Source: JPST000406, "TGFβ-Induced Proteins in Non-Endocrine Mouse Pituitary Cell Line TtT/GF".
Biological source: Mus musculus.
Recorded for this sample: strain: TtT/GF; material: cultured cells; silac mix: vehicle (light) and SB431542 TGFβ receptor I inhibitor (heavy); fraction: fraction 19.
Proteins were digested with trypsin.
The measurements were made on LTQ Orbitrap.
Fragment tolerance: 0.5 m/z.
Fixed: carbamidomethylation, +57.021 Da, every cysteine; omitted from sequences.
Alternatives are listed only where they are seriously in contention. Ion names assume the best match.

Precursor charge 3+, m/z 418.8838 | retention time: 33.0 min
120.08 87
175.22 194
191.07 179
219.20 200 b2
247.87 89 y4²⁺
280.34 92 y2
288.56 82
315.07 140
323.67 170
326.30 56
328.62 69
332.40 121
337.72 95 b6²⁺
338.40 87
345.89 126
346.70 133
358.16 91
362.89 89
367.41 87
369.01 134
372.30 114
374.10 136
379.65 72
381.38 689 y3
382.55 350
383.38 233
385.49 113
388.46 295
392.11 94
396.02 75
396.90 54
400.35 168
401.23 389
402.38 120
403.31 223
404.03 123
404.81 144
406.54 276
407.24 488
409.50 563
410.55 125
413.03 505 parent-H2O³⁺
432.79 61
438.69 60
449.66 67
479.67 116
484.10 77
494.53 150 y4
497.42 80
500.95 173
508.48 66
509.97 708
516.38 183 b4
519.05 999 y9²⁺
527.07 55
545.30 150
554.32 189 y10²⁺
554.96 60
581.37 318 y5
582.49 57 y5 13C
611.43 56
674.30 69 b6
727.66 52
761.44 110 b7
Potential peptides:
- FACHSASLTVR[+6.0201] [almost certain]
Modified residues: a heavy SILAC label on R11 | Molecular formula: C47[13C]6H85N17O16S | Intensity explained: 32% | Cleavages seen: 7 of 10 | Source protein: Non-POU domain-containing octamer-binding protein (Nono, Q99K48) | Species: Mus musculus